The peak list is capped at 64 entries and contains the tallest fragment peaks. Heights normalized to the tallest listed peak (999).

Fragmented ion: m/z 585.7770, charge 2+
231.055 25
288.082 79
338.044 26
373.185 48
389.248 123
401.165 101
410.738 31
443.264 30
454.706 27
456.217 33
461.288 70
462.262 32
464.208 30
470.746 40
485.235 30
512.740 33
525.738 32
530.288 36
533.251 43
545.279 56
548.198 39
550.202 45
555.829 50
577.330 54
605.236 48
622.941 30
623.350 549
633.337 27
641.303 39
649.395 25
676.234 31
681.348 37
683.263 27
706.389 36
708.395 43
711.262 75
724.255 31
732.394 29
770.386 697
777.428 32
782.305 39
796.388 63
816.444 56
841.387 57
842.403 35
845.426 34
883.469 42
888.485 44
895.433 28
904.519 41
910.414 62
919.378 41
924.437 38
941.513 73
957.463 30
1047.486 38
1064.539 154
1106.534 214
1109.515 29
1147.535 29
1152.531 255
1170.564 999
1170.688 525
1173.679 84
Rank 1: DDGIM[Oxidation]YAK[hydroxyisobutyryl]R [fairly high, 90%]
PTMs: oxidation on M5 and hydroxyisobutyrylation on K8
Measured neutral mass: 1169.539 Da
Order not shown by the fragments: K8-R9
Peak labels: 288.08 [b3], 389.25 [y2], 401.17 [b4], 443.26 [y3-NH3], 470.75 [y7 2+], 548.20 [b5], 623.35 [y4], 706.39 [y5-CH4SO], 711.26 [b6], 770.39 [y5], 782.31 [b7], 883.47 [y6]

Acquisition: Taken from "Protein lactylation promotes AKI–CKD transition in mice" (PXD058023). Source species: Mus musculus. The sample: material: kidney. Digestion was done with trypsin. Note that the instrument was timsTOF Pro. Fragment peaks have been charge-reduced to 1+ wherever their charge could be determined.